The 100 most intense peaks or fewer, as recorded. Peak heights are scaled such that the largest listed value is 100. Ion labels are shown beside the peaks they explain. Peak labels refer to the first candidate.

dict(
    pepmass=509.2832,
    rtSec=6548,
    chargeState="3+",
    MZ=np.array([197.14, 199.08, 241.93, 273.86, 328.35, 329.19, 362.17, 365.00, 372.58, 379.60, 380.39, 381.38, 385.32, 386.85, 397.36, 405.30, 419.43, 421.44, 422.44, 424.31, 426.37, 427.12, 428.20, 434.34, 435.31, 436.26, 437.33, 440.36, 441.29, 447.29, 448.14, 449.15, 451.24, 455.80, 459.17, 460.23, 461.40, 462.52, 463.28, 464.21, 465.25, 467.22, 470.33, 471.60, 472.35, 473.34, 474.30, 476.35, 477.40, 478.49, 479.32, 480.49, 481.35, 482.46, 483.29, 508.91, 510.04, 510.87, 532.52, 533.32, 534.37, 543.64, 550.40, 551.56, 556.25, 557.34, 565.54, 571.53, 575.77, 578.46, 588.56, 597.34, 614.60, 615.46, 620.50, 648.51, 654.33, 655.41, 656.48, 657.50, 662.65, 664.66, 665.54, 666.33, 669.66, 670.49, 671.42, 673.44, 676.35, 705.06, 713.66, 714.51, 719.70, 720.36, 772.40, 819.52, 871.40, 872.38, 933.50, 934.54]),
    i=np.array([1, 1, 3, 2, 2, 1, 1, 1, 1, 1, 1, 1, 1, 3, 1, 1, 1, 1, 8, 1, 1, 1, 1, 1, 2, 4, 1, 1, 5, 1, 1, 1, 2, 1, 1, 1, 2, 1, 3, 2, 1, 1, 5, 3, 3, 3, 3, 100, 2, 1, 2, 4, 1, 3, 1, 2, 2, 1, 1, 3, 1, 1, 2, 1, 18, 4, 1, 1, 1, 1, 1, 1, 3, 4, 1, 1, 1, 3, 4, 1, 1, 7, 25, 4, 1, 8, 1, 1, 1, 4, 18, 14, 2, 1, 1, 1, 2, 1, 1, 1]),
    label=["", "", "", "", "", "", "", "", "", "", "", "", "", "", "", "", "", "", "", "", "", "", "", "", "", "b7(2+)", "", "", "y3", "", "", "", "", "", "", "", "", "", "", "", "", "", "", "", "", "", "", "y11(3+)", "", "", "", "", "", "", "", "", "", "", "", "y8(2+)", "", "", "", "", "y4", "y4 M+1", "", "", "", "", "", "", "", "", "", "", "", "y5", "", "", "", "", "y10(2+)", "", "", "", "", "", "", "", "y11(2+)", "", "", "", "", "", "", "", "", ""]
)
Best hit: VPTYK(+4)DYVDLFR(+6) (99%)
Molecular formula: C66[13C]6H102[2H]4N16O20
Theoretical neutral mass: 1524.8222 Da
Error: +3.7 ppm
Intensity explained: 51%
Bonds covered: 6 of 11
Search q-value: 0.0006
Precursor neutral mass: 1524.828 Da
Order not fixed by the main ion series: T3-Y4, K5-Y7, L10-R12

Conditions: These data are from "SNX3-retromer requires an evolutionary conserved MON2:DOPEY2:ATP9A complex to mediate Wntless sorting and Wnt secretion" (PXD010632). Sampled organism(s): Homo sapiens. SILAC-labelled (light/medium/heavy) RPE-1 cells lysed in NP40 buffer; GFP nanotrap immunoisolation; pooled beads eluted in LDS buffer; SDS-PAGE separation; LC-MS/MS on LTQ Orbitrap Velos. Experimental condition: strain: RPE-1; material: cell lysate; extract: GFP nanotrap immunoprecipitation; silac channels: GFP (light), GFP-SNX3 (medium), GFP-SNX12 (heavy). Proteins were proteolysed with trypsin. Acquisition details: instrument LTQ Orbitrap Velos, fragmentation CID. Low-resolution MS/MS; allow 0.5 m/z on fragment masses.